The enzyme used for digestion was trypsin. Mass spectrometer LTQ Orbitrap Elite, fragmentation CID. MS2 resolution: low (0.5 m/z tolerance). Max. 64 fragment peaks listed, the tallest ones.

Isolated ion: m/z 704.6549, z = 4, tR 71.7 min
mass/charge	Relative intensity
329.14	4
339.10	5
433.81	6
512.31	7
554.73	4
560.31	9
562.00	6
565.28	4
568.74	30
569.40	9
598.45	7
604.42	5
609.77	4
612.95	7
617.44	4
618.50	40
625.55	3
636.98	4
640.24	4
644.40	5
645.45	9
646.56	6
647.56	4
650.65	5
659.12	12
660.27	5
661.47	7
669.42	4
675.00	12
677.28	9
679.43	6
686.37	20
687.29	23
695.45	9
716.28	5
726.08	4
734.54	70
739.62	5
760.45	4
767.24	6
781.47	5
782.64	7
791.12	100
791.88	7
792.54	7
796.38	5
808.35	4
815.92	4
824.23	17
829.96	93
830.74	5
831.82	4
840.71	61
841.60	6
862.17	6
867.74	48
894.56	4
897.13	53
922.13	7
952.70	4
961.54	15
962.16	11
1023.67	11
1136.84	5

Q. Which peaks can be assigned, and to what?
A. {"y(6)": 659.12, "y(7) +T": 760.45, "y(12)^2": 677.28, "y(13)^2 +N": 734.54, "y(14)^2 +L": 791.12, "y(15)^2 +V": 840.71, "y(16)^2 +L": 897.13, "y(17)^2 +E": 961.54, "y(22)^3": 829.96, "y(23)^3 +L": 867.74, "b(3) +TNL": 329.14, "b(7)": 781.47, "b(8) +I": 894.56, "b(9) +E": 1023.67, "b(10) +L": 1136.84, "b(10)^2": 568.74, "b(11)^2 +V": 618.50, "b(12)^2 +L": 675.00, "y(6)+i": 660.27}

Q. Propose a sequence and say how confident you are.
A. TNLPIKNIELVLNEFFGITADVVKK
Conf.: 99%
Competing matches: -

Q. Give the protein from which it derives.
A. Viral histone-like protein (himA, Q4AAR0, Mesomycoplasma hyopneumoniae), residues 20 to 44.

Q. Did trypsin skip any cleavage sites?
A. Cleavage did not occur after K6 and K24; the total is 2.

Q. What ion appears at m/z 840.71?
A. The ion y(15)^2 accounts for m/z 840.71: the last 15 residues (VLNEFFGITADVVKK), charge 2+.

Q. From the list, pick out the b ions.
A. b3, b7, b8, b9, b10, b11 and b12.